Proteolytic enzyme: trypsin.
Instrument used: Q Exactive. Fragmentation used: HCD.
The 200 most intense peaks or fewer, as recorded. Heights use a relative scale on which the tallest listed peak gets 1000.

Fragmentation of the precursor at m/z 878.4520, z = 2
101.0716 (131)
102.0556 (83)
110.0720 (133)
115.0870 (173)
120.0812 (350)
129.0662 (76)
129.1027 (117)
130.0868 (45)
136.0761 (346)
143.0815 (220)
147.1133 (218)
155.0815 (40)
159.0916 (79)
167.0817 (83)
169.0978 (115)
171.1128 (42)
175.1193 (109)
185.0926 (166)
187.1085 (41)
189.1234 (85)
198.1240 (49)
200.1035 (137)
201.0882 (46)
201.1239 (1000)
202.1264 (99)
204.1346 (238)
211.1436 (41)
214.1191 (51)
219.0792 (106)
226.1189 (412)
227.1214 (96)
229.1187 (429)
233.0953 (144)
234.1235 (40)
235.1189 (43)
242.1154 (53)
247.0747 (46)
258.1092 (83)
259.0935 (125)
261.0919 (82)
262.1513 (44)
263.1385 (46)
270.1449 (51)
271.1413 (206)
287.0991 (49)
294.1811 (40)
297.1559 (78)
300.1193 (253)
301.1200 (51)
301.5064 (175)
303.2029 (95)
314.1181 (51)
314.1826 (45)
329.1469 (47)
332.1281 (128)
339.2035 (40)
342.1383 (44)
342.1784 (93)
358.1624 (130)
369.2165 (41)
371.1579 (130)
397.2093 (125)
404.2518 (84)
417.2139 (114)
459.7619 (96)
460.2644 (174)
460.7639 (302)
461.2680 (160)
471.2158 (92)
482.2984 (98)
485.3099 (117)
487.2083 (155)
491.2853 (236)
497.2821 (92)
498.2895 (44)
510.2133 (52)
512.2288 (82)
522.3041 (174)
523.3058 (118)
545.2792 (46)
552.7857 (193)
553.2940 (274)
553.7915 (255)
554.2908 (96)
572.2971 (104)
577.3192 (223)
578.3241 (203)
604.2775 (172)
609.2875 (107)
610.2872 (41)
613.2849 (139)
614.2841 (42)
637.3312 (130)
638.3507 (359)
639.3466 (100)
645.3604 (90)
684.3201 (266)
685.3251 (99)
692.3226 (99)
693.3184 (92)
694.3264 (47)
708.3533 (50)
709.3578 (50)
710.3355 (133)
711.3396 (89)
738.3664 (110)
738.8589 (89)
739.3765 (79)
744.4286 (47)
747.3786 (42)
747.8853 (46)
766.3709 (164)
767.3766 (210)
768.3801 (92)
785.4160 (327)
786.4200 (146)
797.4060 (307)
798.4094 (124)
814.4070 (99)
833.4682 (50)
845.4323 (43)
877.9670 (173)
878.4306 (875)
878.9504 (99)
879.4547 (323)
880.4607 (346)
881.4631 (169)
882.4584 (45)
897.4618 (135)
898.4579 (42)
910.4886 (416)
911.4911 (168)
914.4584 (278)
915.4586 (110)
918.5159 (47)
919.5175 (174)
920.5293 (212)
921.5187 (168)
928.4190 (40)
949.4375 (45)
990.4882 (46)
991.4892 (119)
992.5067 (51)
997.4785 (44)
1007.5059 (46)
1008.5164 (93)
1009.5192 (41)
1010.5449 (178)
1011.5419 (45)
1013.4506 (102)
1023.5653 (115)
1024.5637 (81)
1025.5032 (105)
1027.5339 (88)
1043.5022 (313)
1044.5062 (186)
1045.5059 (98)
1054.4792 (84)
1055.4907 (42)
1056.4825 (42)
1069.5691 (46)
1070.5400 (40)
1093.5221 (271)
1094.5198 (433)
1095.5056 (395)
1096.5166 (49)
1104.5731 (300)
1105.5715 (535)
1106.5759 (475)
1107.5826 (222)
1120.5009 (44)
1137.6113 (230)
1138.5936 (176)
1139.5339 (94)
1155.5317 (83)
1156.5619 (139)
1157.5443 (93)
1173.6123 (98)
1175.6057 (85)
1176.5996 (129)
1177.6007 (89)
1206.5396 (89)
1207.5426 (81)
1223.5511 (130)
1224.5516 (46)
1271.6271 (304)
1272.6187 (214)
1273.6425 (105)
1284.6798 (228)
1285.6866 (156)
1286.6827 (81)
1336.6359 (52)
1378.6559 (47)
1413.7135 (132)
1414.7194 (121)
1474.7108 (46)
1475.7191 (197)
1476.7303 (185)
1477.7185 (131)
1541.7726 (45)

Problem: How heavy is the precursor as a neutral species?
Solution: It is 1754.889 Da, since (m/z − 1.00728) × 2 gives that value.

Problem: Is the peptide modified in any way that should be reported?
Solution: No modification to report.

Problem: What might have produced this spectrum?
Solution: AAEAEFNILLATDSYK (good)

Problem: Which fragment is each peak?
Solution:
  102.0556 immonium E
  115.0870 a2
  120.0812 immonium F
  129.1027 y1-H2O
  130.0868 y1-NH3
  136.0761 immonium Y
  143.0815 b2
  147.1133 y1
  397.2093 y3
  512.2288 y4
  613.2849 y5
  614.2841 y5 13C
  684.3201 y6
  685.3251 y6 13C
  797.4060 y7
  798.4094 y7 13C
  910.4886 y8
  911.4911 y8 13C
  1023.5653 y9
  1024.5637 y9 13C
  1137.6113 y10
  1284.6798 y11
  1285.6866 y11 13C
  1286.6827 y11 13C2
  1413.7135 y12
  1414.7194 y12 13C